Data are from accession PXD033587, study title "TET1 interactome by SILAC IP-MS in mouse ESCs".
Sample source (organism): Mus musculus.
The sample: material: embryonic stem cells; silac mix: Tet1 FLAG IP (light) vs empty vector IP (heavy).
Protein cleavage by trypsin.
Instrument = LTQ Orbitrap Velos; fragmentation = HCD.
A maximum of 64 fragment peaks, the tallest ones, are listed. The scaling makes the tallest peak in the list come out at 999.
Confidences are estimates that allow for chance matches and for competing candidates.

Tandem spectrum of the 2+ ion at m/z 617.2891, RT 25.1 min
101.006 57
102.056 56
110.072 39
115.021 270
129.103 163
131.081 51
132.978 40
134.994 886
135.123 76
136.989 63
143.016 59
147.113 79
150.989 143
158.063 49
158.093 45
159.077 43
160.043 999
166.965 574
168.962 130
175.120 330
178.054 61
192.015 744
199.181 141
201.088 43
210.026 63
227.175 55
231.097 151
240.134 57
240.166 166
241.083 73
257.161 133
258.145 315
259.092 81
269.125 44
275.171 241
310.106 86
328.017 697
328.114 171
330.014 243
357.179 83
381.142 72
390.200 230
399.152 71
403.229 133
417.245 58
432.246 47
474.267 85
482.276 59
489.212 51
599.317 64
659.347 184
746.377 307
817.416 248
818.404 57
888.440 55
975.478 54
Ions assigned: y2 at 240.166, y3 at 403.229, y4 at 474.267, y7 at 659.347, y8 at 746.377, y9 at 817.416, y11 at 975.478, b2 at 259.092, y1-H2O at 135.123, b2-H2O at 241.083, b3-H2O at 328.114, b4-H2O at 399.152, a1 at 102.056, a2 at 231.097
What it could be:
1. EESAASGGAAYSK[+6.0201] (0.99)
Modifications: a heavy SILAC label on K13
Chemical formula: C44[13C]6H78N14O22
Monoisotopic mass: 1232.5616 Da
Explained intensity: 19%
Organism: Mus musculus
Neutral mass: 1232.564 Da